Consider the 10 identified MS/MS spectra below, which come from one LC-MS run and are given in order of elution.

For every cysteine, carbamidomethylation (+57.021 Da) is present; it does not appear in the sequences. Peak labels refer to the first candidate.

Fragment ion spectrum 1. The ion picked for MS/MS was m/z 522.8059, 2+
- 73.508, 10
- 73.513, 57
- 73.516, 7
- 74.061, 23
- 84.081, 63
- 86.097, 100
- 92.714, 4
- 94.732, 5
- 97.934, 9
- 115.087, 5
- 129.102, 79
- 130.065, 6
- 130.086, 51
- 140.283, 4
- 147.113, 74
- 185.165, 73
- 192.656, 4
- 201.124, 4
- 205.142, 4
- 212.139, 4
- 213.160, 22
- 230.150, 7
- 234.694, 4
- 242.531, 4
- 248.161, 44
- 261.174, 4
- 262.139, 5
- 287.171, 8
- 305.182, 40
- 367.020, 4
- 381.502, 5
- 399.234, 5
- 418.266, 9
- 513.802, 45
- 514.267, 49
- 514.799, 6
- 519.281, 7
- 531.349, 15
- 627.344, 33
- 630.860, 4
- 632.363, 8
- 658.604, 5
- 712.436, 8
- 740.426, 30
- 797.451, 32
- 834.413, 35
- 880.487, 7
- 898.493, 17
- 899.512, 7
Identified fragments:
Imm-K-NH3	84.08
Imm-L/I	86.10
y1-H2O	129.10
y1-NH3	130.09
y1	147.11
y2-NH3	201.12
y3-H2O	287.17
y3	305.18
y4	418.27
prec-H2O^2+	513.80
b5	514.27
y5	531.35
b6	627.34
a7	712.44
b7	740.43
b9-H2O	880.49
b9	898.49
y9-NH3	899.51
Best match: QKEAGLLSAK
Chance of being right: 90%
Theoretical neutral mass: 1043.5975 Da
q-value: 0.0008
From protein: Coiled-coil domain-containing protein 57 (NEMVEDRAFT_v1g222292, A7T4P0)
Organism: Nematostella vectensis

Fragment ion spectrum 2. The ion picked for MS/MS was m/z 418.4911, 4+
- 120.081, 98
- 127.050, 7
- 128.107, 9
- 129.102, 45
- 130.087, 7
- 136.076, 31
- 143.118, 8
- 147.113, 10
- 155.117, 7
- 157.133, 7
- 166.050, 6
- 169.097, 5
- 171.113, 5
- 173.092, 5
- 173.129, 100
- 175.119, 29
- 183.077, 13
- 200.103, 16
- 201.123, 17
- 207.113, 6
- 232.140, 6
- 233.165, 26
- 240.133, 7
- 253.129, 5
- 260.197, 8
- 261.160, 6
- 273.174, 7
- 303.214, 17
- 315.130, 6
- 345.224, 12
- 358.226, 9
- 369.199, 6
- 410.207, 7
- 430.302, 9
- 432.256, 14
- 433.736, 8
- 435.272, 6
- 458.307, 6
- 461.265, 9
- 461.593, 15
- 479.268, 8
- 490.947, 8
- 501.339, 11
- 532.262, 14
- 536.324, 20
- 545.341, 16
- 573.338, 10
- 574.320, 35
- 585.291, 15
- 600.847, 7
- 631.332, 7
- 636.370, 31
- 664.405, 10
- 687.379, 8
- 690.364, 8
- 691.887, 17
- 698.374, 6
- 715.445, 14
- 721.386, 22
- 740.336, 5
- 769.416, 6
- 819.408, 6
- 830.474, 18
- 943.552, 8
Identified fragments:
a2	173.13
y1	175.12
b2	201.12
y4^2+	273.17
y2	303.21
y6^2+	358.23
y3	432.26
y13^3+	490.95
y9^2+	536.32
y4	545.34
y10^2+	600.85
y11^2+	636.37
y12-NH3^2+	691.89
y6	715.45
y7	830.47
y8	943.55
Best match: TVAQAEKLDGLLEKR
Chance of being right: 99%
Theoretical neutral mass: 1669.9363 Da
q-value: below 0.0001
From protein: Adenylate kinase (NEMVEDRAFT_v1g140375, A7T0G9)
Organism: Nematostella vectensis

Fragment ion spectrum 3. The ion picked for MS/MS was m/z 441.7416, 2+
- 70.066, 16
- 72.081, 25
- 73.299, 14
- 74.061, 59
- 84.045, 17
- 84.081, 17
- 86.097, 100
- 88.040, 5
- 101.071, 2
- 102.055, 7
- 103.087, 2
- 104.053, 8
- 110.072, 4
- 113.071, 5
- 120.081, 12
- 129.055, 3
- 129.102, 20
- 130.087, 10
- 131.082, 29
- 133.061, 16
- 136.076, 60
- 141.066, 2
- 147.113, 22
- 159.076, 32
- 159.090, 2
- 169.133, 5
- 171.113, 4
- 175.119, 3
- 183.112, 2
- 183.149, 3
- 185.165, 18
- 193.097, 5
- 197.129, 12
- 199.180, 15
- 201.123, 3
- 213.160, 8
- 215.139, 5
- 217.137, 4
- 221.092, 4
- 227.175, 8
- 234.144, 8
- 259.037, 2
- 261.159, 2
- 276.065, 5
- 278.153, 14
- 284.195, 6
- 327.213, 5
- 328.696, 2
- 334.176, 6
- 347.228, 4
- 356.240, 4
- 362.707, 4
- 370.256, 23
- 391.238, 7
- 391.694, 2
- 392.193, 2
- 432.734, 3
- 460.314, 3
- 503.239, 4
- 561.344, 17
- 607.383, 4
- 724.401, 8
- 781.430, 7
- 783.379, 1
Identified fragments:
a1	74.06
Imm-K-NH3	84.08
Imm-L/I	86.10
Imm-M	104.05
y1-H2O	129.10
y1-NH3	130.09
a2	131.08
Imm-Y	136.08
b2-H2O	141.07
y1	147.11
b2	159.08
GL internal	171.11
GY-CO internal	193.10
LL-CO internal	199.18
GY internal	221.09
LL internal	227.18
y2	278.15
GLL internal	284.20
YGL internal	334.18
y6^2+	362.71
y3	391.24
prec-H2O^2+	432.73
y5	561.34
y6	724.40
y7	781.43
Best match: TGYGLLMK
Chance of being right: 99%
Theoretical neutral mass: 881.4681 Da
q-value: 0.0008
From protein: Uncharacterized protein (NEMVEDRAFT_v1g160405, A7RM62)
Organism: Nematostella vectensis

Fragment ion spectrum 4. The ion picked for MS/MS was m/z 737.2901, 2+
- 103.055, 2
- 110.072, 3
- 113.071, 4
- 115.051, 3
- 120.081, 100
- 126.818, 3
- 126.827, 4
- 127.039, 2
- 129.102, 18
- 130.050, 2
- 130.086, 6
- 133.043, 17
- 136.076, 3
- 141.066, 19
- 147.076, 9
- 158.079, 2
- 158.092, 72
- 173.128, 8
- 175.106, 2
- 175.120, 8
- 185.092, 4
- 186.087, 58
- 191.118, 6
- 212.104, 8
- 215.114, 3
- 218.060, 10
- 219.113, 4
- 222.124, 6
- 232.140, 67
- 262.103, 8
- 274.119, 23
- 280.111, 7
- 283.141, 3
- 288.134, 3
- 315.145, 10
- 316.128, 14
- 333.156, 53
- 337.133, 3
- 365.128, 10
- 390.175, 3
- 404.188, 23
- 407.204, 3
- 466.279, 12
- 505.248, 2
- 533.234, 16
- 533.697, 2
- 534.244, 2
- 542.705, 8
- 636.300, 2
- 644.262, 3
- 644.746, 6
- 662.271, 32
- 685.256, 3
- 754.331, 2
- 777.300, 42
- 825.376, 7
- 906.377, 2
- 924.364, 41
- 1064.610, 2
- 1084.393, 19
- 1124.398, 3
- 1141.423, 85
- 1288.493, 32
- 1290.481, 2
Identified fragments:
Imm-F	120.08
Imm-C(cam)	133.04
a2	158.09
y1	175.12
b2	186.09
AF-CO internal	191.12
y2-NH3	215.11
GC internal	218.06
AF internal	219.11
y2	232.14
b3-H2O	315.15
b3-NH3	316.13
b3	333.16
FGC internal	365.13
b4	390.18
y4	404.19
y5	533.23
y9-H2O^2+	533.70
y9^2+	542.71
y6-H2O	644.26
y11^2+	644.75
y6	662.27
y7	777.30
y8	924.36
y9	1084.39
y10-NH3	1124.40
y10	1141.42
y11	1288.49
Best match: NAFGCFDEEGDGR
Chance of being right: 99%
Theoretical neutral mass: 1472.5627 Da
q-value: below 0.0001

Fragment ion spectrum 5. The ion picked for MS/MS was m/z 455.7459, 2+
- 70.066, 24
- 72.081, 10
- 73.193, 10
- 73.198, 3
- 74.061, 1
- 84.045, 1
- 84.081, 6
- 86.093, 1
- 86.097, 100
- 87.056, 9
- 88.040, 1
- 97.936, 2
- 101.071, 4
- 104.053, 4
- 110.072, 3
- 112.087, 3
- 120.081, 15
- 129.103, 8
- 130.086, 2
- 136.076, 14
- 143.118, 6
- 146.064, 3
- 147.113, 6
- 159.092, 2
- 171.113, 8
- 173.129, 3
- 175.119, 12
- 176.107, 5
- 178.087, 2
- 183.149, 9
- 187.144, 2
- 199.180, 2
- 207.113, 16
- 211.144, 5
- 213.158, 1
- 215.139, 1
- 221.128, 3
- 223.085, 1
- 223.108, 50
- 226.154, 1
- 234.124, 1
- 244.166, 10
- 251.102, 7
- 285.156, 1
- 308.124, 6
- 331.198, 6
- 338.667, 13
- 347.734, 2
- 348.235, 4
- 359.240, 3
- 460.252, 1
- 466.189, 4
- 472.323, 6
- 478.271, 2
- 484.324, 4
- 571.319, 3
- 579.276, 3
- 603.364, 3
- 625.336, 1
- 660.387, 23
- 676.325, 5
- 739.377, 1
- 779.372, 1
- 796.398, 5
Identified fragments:
Imm-P	70.07
Imm-K-NH3	84.08
Imm-L/I	86.10
Imm-N	87.06
Imm-F	120.08
y1-H2O	129.10
y1-NH3	130.09
a2	143.12
y1	147.11
b2	171.11
y2-H2O	226.15
y2	244.17
b3	285.16
y3	331.20
y4-H2O	460.25
y4	478.27
y5	625.34
y6	739.38
y7-NH3	779.37
y7	796.40
Best match: LGNFFSPK as its M+1 isotope
Chance of being right: 90%
Theoretical neutral mass: 908.4756 Da
Looks chimeric with: SYGMLAIR, charge 2, m/z 455.74; its peaks: y1 175.12, b2 251.10, b3 308.12, y3 359.24, y4 472.32, y5 603.36, y6 660.39

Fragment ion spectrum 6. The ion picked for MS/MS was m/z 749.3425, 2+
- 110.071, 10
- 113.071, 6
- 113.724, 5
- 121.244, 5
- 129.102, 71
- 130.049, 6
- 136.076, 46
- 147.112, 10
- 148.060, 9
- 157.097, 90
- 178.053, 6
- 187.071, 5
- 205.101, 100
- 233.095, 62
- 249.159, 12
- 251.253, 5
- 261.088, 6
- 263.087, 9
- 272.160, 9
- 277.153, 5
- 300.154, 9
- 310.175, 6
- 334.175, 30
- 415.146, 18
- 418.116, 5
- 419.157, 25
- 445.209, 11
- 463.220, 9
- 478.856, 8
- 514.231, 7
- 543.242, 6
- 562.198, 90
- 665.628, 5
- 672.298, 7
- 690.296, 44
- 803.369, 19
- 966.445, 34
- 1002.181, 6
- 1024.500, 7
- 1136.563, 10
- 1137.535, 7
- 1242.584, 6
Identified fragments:
y1-H2O	130.05
Imm-Y	136.08
y1	148.06
EG internal	187.07
a2	205.10
b2	233.10
IY-CO internal	249.16
ME internal	261.09
y2	263.09
IY internal	277.15
EGI internal	300.15
GIY internal	334.18
PDSD internal	415.15
b4	419.16
EGIY internal	463.22
b5-H2O	514.23
y5	562.20
y6	690.30
y7	803.37
y8	966.45
y10	1136.56
Best match: TMEGIYIKPDSDE
Chance of being right: 99%
Theoretical neutral mass: 1496.6705 Da
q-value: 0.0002
From protein: MIR domain-containing protein (NEMVEDRAFT_v1g240417, A7RSN3)
Organism: Nematostella vectensis

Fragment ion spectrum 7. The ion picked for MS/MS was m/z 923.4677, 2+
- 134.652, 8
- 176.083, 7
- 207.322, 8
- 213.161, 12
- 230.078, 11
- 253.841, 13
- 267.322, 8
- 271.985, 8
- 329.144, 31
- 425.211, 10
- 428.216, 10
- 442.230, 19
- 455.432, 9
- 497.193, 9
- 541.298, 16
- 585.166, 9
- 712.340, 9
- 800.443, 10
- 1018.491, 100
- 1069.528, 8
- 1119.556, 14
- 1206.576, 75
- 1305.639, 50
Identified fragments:
b2	213.16
ND internal	230.08
VND internal	329.14
y3	425.21
VNDV internal	428.22
b4	442.23
b5	541.30
y10	1018.49
y11	1119.56
y12	1206.58
y13	1305.64
Best match: IVNDVVSTPGLGGPDSYR
Chance of being right: 90%
Theoretical neutral mass: 1844.9268 Da
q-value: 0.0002
From protein: Intraflagellar transport protein 172 homolog (NEMVEDRAFT_v1g169781, A7SES7)
Organism: Nematostella vectensis

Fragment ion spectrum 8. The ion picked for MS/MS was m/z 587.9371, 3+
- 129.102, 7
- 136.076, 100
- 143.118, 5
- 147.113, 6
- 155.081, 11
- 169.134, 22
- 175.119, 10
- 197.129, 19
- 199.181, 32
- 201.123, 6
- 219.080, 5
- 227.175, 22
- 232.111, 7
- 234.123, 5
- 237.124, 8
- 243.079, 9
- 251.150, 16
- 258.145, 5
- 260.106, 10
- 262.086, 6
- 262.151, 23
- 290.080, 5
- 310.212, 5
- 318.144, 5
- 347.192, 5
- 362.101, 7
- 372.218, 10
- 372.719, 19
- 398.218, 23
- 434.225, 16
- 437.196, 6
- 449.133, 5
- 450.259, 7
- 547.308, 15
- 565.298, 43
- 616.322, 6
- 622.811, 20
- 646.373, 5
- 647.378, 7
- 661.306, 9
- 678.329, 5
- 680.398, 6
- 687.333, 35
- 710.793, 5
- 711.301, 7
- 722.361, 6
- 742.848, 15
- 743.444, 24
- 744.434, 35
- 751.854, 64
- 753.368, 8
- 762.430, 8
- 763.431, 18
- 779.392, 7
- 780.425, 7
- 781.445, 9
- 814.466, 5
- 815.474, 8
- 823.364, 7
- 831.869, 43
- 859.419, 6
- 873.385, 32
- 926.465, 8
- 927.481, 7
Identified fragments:
y1	175.12
a2	232.11
b2	260.11
y9^2+	565.30
y10^2+	622.81
y11-H2O^2+	678.33
y11^2+	687.33
y12-H2O^2+	742.85
y12^2+	751.85
y6-NH3	779.39
y13-NH3^2+	823.36
y13^2+	831.87
y7-NH3	926.47
Best match: VCEEDSVFGFFNRR
Chance of being right: 90%
Theoretical neutral mass: 1760.7941 Da
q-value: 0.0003
From protein: Uncharacterized protein (NEMVEDRAFT_v1g175175, A7SWZ6)
Organism: Nematostella vectensis

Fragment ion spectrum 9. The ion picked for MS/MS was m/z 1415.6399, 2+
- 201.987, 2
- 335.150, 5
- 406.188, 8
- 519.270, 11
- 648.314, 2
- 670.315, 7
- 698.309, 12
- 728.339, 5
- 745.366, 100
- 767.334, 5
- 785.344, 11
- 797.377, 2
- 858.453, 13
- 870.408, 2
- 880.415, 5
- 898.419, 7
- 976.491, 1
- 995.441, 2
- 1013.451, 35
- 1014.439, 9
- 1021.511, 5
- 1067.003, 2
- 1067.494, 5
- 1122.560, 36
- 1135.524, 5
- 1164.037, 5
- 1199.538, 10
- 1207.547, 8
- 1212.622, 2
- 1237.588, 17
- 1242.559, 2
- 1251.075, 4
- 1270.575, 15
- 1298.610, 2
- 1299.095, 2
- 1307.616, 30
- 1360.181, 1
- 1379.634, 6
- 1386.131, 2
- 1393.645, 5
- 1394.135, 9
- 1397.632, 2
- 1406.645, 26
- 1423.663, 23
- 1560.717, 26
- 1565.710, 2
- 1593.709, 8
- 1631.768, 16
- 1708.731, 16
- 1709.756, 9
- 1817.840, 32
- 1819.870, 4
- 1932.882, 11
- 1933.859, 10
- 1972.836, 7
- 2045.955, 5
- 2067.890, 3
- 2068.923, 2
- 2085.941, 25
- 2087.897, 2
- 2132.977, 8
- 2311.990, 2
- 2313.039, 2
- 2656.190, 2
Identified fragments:
y2	335.15
y3	406.19
y4	519.27
y5	648.31
a7	670.32
b7	698.31
y6-NH3	728.34
y6	745.37
b8-H2O	767.33
b8	785.34
y7	858.45
b9-H2O	880.42
b9	898.42
b10-H2O	995.44
b10	1013.45
y8	1021.51
y17^2+	1067.00
y9	1122.56
y18^2+	1135.52
y19^2+	1164.04
b11	1199.54
y20^2+	1207.55
y10	1237.59
y21-NH3^2+	1242.56
y21^2+	1251.08
b12	1270.58
y22-H2O^2+	1298.61
y22-NH3^2+	1299.10
y22^2+	1307.62
prec-H2O^2+	1406.65
y11	1423.66
y12	1560.72
a14	1565.71
b14	1593.71
y13	1631.77
b15	1708.73
y14	1817.84
y15	1932.88
b17	1972.84
y16	2045.96
b18-H2O	2067.89
b18	2085.94
y17	2132.98
b20	2311.99
b23	2656.19
Best match: TDISSGHSIDWAHWDTYIPELACR
Chance of being right: 90%
Theoretical neutral mass: 2829.2817 Da
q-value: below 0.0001
From protein: Uncharacterized protein (NEMVEDRAFT_v1g243529, A7S8B2)
Organism: Nematostella vectensis

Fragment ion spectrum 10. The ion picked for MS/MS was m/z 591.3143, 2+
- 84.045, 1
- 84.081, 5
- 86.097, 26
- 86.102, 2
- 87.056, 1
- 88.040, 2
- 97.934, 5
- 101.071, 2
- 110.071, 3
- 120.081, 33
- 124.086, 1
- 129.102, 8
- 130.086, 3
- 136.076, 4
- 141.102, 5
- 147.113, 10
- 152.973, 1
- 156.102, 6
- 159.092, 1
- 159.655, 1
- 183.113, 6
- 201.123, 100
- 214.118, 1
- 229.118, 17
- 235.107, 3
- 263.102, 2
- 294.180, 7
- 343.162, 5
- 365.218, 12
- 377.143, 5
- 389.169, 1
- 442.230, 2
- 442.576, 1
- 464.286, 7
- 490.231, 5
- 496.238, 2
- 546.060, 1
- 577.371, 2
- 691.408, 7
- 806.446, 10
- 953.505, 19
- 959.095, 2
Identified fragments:
Imm-K-NH3	84.08
Imm-L/I	86.10
Imm-N	87.06
a1	88.04
Imm-F	120.08
y1-H2O	129.10
y1-NH3	130.09
y1	147.11
a2	201.12
b2	229.12
FD-CO internal	235.11
FD internal	263.10
y2	294.18
DNL internal	343.16
y3	365.22
FDN internal	377.14
DNLV internal	442.23
y4	464.29
IFDN internal	490.23
y5	577.37
y6	691.41
y7	806.45
y8	953.51
Best match: DIFDNLVAFK
Chance of being right: 99%
Theoretical neutral mass: 1180.6128 Da
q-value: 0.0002
From protein: Peptidase M3A/M3B catalytic domain-containing protein (NEMVEDRAFT_v1g178888, A7RJZ8)
Organism: Nematostella vectensis

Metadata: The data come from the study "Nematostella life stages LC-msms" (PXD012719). The sample originates from Nematostella vectensis. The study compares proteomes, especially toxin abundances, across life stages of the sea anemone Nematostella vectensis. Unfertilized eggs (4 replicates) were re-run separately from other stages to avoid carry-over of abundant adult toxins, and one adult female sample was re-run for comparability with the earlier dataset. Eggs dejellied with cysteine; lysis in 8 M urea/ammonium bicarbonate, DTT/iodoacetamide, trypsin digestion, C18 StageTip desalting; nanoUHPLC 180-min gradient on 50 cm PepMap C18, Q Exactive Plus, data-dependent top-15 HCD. The digest was prepared with trypsin. The data were collected using HCD fragmentation.